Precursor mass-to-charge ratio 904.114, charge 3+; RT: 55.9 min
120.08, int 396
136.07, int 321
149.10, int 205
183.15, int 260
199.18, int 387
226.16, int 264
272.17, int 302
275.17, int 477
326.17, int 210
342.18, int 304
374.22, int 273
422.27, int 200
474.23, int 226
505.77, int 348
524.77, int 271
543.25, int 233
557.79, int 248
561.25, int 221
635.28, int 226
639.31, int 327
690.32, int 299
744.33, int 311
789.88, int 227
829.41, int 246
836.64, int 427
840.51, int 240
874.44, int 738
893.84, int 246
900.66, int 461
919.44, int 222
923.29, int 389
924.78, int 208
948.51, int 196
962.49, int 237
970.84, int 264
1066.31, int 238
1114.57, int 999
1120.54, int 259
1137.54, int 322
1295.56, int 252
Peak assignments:
275.17 y2+
1114.57 y10+
557.79 y10++
639.31 y11++
874.44 b7+
744.33 b6-NH3+
342.18 internal IPM
120.08 immonium F
136.07 immonium Y
Candidate sequences: {"QEFGWLIPMLMSYPLSEGQLDQK": "about even"}

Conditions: The sample originates from Homo sapiens. Conditions of this sample: strain: HepaRG; material: differentiated HepaRG cells; genotype: vector control. Peptides were produced with trypsin as the protease. Acquired on 6550 iFunnel Q-TOF LC/MS.